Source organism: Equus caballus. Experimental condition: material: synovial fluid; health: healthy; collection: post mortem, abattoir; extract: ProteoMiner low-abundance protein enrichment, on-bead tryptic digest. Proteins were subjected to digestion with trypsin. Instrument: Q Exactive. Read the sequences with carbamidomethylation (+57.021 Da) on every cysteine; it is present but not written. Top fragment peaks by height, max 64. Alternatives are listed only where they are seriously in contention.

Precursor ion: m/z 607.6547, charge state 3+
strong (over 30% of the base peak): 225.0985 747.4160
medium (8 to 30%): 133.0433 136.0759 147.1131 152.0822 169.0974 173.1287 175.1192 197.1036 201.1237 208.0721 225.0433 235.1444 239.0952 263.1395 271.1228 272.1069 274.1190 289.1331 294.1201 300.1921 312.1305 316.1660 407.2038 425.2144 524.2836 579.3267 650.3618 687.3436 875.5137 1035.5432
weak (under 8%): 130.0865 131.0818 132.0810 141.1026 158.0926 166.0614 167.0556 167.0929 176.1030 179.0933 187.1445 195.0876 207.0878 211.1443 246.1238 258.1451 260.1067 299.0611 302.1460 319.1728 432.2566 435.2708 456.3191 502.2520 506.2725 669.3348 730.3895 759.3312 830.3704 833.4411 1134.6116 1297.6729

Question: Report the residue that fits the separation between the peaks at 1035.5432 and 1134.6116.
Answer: Delta = 99.0684; match: valine (V) (residue mass 99.0684).

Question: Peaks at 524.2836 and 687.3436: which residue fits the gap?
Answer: The separation is 163.0600, consistent with tyrosine (Y) at residue mass 163.0633.

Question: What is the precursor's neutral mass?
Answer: The m/z less the proton mass (1.00728), all multiplied by 3, is 1819.942 Da.

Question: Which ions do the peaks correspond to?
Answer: 175.1192: y1 +R, 319.1728: y3 +GS, 432.2566: y4 +I, 579.3267: y5 +F, 650.3618: y6 +A, 747.4160: y7 +P, 875.5137: y8 +K, 1035.5432: y9 +C, 1134.6116: y10 +V, 1297.6729: y11 +Y, 225.0985: b2 +SH, 312.1305: b3 +S, 425.2144: b4 +L, 524.2836: b5 +V, 687.3436: b6 +Y, 158.0926: y1-NH3, 302.1460: y3-NH3, 730.3895: y7-NH3, 207.0878: b2-H2O, 294.1201: b3-H2O, 407.2038: b4-H2O, 506.2725: b5-H2O, 669.3348: b6-H2O, 197.1036: a2, 141.1026: internal PA-CO, 169.0974: internal PA, 173.1287: internal SL-CO, 201.1237: internal SL, 235.1444: internal VY-CO, 258.1451: internal IGS, 260.1067: internal VC, 263.1395: internal VY, 289.1331: internal CK, 300.1921: internal SLV, 316.1660: internal PAF, 133.0433: immonium C(cam), 136.0759: immonium Y

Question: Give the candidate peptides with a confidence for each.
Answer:
1. SHSLVYVCKPAFIGSR | almost certain, 99%